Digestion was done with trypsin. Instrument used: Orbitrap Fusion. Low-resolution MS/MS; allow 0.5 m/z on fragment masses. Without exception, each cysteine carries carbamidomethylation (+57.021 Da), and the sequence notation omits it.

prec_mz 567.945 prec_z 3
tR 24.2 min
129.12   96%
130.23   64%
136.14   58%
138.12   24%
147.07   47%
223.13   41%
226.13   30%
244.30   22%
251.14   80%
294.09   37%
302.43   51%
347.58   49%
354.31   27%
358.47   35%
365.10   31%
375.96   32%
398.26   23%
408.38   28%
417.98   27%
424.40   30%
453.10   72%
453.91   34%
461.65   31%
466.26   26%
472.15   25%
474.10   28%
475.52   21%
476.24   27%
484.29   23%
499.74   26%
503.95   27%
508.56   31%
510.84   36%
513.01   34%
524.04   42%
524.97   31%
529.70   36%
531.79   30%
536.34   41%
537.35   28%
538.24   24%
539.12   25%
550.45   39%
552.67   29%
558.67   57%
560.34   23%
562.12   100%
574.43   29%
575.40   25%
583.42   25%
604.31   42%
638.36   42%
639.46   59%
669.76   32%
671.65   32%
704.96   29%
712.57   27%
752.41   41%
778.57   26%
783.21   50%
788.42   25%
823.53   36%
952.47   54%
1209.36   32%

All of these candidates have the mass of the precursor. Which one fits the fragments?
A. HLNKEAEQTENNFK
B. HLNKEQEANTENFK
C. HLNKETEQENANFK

Option: B; peptide: HLNKEQEANTENFK. How many b and y ions match? 13 for A, 19 for B and 10 for C.

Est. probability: 99%
Fragment ions:
y1-18 129.12
y1 147.07
a2 223.13
b2 251.14
y2 or b7^3+ 294.09
b3 365.10
b6^2+ 375.96
y3 408.38
b8^2+ or b4-17 476.24
p-18^3+ 562.12
b10-18^2+ 574.43
b10^2+ 583.42
b5-18 604.31
y5 638.36
y11^2+ 669.76
b12^2+ 704.96
y6 752.41
b13^2+ 778.57
y13^2+ 783.21
y7 823.53
y8 952.47